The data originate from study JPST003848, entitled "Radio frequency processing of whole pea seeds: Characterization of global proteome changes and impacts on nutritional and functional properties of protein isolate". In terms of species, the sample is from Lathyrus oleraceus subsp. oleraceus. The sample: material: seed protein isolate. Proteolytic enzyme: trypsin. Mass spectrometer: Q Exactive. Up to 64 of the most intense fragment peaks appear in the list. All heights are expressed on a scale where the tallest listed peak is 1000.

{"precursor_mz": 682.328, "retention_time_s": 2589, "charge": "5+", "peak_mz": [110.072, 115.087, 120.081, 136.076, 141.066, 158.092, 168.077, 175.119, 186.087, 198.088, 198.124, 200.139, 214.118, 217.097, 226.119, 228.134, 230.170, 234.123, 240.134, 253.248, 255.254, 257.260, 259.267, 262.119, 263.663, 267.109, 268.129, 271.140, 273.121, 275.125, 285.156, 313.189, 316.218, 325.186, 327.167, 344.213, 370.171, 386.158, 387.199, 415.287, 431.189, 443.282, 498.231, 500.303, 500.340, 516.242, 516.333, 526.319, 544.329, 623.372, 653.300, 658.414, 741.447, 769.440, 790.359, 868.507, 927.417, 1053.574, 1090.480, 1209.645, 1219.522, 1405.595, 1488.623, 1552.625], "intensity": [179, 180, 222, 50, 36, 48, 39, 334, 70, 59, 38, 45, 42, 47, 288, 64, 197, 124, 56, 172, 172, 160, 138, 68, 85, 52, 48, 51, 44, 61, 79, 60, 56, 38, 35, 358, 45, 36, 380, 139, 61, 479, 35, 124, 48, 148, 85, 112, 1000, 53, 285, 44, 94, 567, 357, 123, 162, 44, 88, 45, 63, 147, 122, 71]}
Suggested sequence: (+229.16)-NVTPQVQGVNFGGTNIM(+15.99)GEEYHHHEPDR (confidence 0.99)
Modifications: a TMT 6/10/11-plex tag on the N-terminus and oxidation on M17; Molecular formula: C143[13C]4H220N43[15N]O48S; Calculated mass: 3406.5952 Da; Matched intensity: 81%; Cleavages seen: 15 of 27; Protein: Low-temperature-induced 65 kDa protein (KIW84_012911, A0A9D5BIT4); Neutral mass: 3406.604 Da; Residues whose order the peaks leave open: P4-Q5, Q7-I16, G18-E19, P26-D27
Fragment assignments: 544.329: b3; 769.440: b5; 443.282: b2; 387.199: y3; 344.213: b1; 790.359: y6; 175.119: y1; 226.119: PQ internal; 653.300: y5; 120.081: imm. F; 230.170: tag ion; 110.072: imm. H; 927.417: y7; 516.242: y4; 1405.595: y11; 415.287: a2; 234.123: NF-CO internal; 868.507: b6; 1488.623: y12-CH4SO; 526.319: b3-H2O; 741.447: a5; 1090.480: y8; 516.333: a3; 285.156: VQG internal; 1552.625: y12; 186.087: QG internal; 262.119: NF internal; 228.134: QV internal; 1219.522: y9; 275.125: HH internal; 316.218: a1; 623.372: b4-H2O; 267.109: HE internal; 271.140: GVN internal; 136.076: imm. Y; 158.092: y1-NH3; 370.171: y3-NH3; 200.139: QV-CO internal; 273.121: y2-NH3; 214.118: VN internal; 198.124: PQ-CO internal; 325.186: PQV internal; 327.167: TPQ internal; 498.231: y4-H2O